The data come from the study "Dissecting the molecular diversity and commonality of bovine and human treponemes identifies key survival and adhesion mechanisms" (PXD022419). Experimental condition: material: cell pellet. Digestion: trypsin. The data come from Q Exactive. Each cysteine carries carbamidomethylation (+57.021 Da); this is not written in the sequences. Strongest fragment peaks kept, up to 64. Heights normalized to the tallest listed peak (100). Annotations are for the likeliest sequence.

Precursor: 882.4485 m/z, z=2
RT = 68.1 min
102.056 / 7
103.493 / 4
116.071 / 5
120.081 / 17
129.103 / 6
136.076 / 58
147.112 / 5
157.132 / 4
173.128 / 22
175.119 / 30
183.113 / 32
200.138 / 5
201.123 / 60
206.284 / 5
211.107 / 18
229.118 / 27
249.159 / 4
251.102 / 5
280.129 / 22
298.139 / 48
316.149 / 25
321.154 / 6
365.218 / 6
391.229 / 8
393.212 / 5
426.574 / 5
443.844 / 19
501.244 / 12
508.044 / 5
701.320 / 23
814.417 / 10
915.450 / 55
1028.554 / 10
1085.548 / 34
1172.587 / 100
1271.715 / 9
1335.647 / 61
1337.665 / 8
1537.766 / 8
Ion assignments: 175.119: y1, 501.244: y3, 701.320: y5, 814.417: y6, 915.450: y7, 1028.554: y8, 1085.548: y9, 1172.587: y10, 1335.647: y11, 229.118: b2, 316.149: b3, 321.154: y2-NH3, 211.107: b2-H2O, 298.139: b3-H2O, 102.056: a1, 201.123: a2, 251.102: int YS, 136.076: imm. Y
Top hit: EVSLYSGITLAEYYR
Conf.: 0.99
Modified residues: none | Molecular formula: C81H122N18O26 | Calculated monoisotopic mass: 1762.8778 Da | Error: +2.7 ppm | Cleavages seen: 11 of 14 | Neutral mass: 1762.882 Da | Stretches of unproven order: E1-V2, A11-E12